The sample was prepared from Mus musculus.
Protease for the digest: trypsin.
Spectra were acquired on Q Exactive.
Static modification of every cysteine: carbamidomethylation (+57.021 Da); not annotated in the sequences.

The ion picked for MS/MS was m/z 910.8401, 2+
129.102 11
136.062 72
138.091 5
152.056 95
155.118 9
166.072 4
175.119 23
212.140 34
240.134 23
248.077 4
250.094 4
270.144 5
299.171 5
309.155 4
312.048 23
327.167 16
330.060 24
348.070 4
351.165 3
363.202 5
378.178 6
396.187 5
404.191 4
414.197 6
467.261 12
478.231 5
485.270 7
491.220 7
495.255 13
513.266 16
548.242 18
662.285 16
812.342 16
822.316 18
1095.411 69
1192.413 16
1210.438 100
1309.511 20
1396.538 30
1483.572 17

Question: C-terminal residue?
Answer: That is arginine (R).

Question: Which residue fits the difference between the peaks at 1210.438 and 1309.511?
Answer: For a gap of 99.073, the match is valine (V), with residue mass 99.068.

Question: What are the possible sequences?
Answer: {"GS[Phospho]ISSVDGESCNGSNDR": "95%"}

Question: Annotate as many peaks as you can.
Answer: y11 1210.438, y10 1095.411, y13 1396.538, b3-H3PO4 240.134, y1 175.119, y12 1309.511, y7 822.316, y5 548.242, y14 1483.572, b4-H3PO4 327.167, b6-H3PO4 513.266, y6 662.285, y4 491.220, b5-H3PO4 414.197, y3 404.191

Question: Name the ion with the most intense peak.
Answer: Ion y11 is the peak at m/z 1210.438: the last 11 residues (DGESCNGSNDR), charge 1+.